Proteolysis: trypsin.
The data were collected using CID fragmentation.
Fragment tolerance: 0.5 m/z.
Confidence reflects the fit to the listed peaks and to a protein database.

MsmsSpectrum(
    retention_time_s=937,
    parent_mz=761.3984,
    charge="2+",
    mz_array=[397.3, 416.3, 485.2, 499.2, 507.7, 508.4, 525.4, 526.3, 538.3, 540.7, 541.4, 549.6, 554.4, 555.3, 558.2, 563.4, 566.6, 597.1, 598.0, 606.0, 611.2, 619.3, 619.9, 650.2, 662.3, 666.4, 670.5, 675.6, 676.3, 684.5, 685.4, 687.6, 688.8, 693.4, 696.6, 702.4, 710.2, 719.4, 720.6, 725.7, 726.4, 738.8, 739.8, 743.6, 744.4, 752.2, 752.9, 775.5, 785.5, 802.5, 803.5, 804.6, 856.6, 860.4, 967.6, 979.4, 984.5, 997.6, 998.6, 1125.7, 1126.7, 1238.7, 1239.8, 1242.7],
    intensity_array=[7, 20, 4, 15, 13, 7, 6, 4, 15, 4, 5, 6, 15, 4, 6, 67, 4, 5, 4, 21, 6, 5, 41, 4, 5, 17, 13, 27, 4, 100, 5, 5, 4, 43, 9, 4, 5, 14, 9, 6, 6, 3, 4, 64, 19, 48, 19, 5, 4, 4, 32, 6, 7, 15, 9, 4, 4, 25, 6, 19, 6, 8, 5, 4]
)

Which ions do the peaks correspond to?
397.3 y3 +IEK(+8), 525.4 y4 +Q, 662.3 y5 +H, 719.4 y6 +G, 856.6 y7 +H, 984.5 y8 +Q, 1242.7 y10 +EE, 538.3 b4, 666.4 b5 +Q, 803.5 b6 +H, 860.4 b7 +G, 997.6 b8 +H, 1125.7 b9 +Q, 563.4 b9++, 1238.7 b10 +I, 619.9 b10++, 684.5 b11++ +E, 702.4 y6-NH3, 967.6 y8-NH3, 785.5 b6-H2O, 979.4 b8-H2O, 775.5 a6, 752.2 precursor-H2O++, 804.6 b6 13C, 998.6 b8 13C, 1126.7 b9 13C, 1239.8 b10 13C

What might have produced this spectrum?
LR(+10)EEQHGHQIEK(+8)
ID confidence: 99%

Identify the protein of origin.
Ketol-acid reductoisomerase (NADP(+)) (ilvC, A6QIQ2), residues 304 to 315.

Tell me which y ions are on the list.
y3, y4, y5, y6, y7, y8 and y10.

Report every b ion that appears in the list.
b4, b5, b6, b7, b8, b9, b10 and b11.

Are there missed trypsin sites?
No missed cleavages.